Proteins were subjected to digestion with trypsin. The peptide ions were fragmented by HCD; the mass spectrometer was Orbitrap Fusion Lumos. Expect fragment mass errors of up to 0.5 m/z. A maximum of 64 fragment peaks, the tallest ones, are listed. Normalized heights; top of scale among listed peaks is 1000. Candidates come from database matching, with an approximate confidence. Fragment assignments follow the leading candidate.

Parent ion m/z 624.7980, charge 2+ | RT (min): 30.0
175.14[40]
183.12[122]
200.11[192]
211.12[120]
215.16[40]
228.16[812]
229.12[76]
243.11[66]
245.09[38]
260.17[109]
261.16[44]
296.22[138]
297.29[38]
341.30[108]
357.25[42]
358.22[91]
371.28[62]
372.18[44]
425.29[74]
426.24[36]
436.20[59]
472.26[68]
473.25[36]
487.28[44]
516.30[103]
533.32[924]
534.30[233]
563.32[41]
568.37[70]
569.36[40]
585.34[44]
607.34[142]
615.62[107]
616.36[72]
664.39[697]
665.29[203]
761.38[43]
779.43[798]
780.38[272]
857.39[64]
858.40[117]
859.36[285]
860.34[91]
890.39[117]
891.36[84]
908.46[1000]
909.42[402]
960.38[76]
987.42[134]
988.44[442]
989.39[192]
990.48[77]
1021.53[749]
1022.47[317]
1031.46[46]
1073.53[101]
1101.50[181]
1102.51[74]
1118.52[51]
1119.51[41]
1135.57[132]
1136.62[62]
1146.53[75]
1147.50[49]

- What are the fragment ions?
  175.14 y1, 200.11 a2, 211.12 b2-NH3, 228.16 b2, 245.09 y2-NH3, 341.30 b3, 436.20 y4, 516.30 y5-NH3, 533.32 y5, 534.30 y5+i, 585.34 b5, 615.62 precursor-H2O²⁺, 664.39 y6, 665.29 y6+i, 761.38 y7-H2O, 779.43 y7, 780.38 y7+i, 890.39 y8-H2O, 891.36 y8-H2O+i, 908.46 y8, 909.42 y8+i, 987.42 b9, 1021.53 y9, 1022.47 y9+i, 1118.52 y10-NH3, 1119.51 y10-NH3+i, 1135.57 y10, 1136.62 y10+i

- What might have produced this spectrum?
  LNIEDMPSSSR (99%)

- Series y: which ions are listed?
  y1, y4, y5, y6, y7, y8, y9 and y10.

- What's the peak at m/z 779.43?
  m/z 779.43 = y7; the last 7 residues (DMPSSSR), charge 1+.

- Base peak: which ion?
  The m/z 908.46 peak is y8, meaning the last 8 residues (EDMPSSSR), charge 1+.

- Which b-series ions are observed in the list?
  b2, b3, b5 and b9.